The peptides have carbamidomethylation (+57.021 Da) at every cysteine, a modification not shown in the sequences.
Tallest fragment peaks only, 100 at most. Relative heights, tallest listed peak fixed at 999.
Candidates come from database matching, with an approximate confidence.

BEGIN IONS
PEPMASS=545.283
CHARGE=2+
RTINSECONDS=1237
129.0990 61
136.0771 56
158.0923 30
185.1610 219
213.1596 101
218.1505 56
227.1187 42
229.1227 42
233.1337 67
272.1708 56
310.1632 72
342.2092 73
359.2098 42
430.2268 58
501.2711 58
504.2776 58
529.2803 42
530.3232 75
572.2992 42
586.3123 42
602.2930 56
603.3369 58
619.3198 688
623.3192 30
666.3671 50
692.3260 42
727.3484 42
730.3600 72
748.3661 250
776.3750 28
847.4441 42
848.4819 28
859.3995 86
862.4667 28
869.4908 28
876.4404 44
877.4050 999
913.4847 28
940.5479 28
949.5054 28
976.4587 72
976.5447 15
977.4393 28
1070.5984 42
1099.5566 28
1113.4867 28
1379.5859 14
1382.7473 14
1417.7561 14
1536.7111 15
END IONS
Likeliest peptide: LVEEPYSPR (prob. 99%)
Molecular formula: C49H76N12O16
Calculated monoisotopic mass: 1088.5502 Da
Bonds covered: 4 of 8
Fragment assignments: {"y(7)+": 877.41, "y(5)+": 619.32, "y(6)+": 748.37, "b(2)+": 213.16, "y(7)-H2O+": 859.40, "y(5)++": 310.16, "y(6)-H2O+": 730.36, "imm. Y": 136.08, "y(2)+": 272.17, "y(5)-NH3+": 602.29, "y(1)-NH3+": 158.09}

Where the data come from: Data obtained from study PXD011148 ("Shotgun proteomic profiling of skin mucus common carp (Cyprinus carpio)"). Origin (species): Cyprinus carpio. Recorded for this sample: material: skin mucus; treatment: Ichthyophthirius multifiliis exposure by cohabitation; time: 9 days post-exposure; group: exposed 9 days. Proteins were subjected to digestion with trypsin. The spectra were recorded on TripleTOF 5600.